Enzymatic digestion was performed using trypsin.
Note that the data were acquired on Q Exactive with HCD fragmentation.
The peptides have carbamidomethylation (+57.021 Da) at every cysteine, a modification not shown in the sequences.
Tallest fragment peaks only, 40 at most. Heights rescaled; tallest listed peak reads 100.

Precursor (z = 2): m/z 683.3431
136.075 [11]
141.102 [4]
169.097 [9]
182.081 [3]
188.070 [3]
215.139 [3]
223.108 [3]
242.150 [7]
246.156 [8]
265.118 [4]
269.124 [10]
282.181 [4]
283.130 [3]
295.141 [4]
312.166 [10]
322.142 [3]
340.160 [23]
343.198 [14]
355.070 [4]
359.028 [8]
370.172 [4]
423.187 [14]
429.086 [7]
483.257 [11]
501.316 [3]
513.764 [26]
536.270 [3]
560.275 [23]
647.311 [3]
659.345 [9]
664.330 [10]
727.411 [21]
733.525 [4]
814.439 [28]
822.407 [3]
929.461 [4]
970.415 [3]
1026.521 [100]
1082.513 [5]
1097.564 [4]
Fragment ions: y2 246.156, y5 501.316, y7 727.411, y8 814.439, y9 929.461, y10 1026.521, y10^2 513.764, y11 1097.564, b4 269.124, b5 340.160, a5 312.166, internal PA-CO 141.102, internal PA 169.097
Match: GGGPAPDSPEAIAAR
Match probability: 99%
Mods: none | Molecular formula: C57H92N18O21 | Monoisotopic mass: 1364.6684 Da | Precursor mass error: +2.3 ppm | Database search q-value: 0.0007 | Stretches of unproven order: G1-P4, P9-E10, A11-A13, A14-R15